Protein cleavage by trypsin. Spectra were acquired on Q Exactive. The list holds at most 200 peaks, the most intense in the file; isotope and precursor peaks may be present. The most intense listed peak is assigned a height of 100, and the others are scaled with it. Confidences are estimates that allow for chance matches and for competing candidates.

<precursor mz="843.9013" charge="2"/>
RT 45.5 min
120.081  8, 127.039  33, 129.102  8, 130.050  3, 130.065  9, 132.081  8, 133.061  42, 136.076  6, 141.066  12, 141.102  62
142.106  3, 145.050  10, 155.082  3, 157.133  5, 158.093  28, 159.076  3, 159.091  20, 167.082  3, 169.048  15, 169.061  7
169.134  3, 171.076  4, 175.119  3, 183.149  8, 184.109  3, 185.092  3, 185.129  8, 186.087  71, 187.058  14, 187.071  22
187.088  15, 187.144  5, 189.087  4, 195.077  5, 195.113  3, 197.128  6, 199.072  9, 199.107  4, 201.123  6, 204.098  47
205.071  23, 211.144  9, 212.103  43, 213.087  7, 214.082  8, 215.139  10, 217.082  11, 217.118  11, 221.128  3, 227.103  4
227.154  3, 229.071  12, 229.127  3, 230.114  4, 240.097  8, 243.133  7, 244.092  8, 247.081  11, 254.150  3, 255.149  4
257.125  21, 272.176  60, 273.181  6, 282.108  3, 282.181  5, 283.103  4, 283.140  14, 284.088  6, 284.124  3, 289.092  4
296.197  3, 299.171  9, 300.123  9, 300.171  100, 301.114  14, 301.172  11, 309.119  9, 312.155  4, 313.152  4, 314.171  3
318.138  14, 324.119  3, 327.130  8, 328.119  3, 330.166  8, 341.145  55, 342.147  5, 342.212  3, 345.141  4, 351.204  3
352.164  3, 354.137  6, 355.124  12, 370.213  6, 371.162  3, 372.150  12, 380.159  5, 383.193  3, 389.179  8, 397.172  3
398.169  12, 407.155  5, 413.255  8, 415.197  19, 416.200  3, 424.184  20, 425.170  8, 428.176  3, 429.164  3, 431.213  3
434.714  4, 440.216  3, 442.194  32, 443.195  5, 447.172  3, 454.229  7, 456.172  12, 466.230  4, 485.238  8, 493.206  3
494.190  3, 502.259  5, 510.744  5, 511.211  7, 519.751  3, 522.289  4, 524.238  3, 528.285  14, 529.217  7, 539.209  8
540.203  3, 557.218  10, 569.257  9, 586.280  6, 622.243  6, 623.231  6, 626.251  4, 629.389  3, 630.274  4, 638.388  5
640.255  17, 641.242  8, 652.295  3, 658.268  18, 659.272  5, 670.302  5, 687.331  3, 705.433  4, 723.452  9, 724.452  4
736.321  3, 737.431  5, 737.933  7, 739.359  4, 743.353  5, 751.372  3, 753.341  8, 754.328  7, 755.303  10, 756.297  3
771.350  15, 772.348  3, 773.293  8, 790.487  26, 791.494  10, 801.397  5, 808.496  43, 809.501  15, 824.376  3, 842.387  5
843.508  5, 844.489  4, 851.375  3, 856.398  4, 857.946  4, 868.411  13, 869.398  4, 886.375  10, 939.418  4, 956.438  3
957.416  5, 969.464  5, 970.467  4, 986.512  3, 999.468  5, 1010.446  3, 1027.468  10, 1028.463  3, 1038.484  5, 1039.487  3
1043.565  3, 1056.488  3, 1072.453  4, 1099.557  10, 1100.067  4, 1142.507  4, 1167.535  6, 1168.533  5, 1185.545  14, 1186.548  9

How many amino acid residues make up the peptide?
15 residues.

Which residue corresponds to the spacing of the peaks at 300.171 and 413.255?
gap=113.084; residue=leucine or isoleucine (L/I); residue mass=113.084

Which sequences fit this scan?
1. IWLDPNETSEIANAN | secure, 99%

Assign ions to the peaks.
{"133.061": "y1", "204.098": "y2", "318.138": "y3", "389.179": "y4", "502.259": "y5", "300.171": "b2", "413.255": "b3", "528.285": "b4", "868.411": "b7", "969.464": "b8", "1056.488": "b9", "1185.545": "b10", "186.087": "y2-H2O", "187.071": "y2-NH3", "301.114": "y3-NH3", "372.150": "y4-NH3", "485.238": "y5-NH3", "1142.507": "y11-NH3", "1038.484": "b9-H2O", "1167.535": "b10-H2O", "272.176": "a2", "257.125": "internal ANA", "299.171": "internal IAN", "312.155": "internal SEI-H2O", "314.171": "internal EIA", "327.130": "internal DPN", "330.166": "internal SEI", "341.145": "internal PNE", "345.141": "internal NET", "415.197": "internal WLD", "431.213": "internal TSEI", "440.216": "internal LDPN", "442.194": "internal PNET", "447.172": "internal ETSE", "456.172": "internal DPNE", "658.268": "internal PNETSE", "159.091": "imm. W", "273.181": "a2 13C", "301.172": "b2 13C", "342.147": "internal PNE 13C", "416.200": "internal WLD 13C", "443.195": "internal PNET 13C", "659.272": "internal PNETSE 13C", "970.467": "b8 13C", "1039.487": "b9-H2O 13C", "1168.533": "b10-H2O 13C", "1186.548": "b10 13C"}

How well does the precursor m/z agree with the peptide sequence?
That is an error of -1.0 ppm, since the calculated m/z is 843.9021.

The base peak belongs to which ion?
The ion at m/z 300.171 is b2, corresponding to the first 2 residues (IW), charge 1+.

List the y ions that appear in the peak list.
y1, y2, y3, y4 and y5.

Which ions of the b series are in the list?
b2, b3, b4, b7, b8, b9 and b10.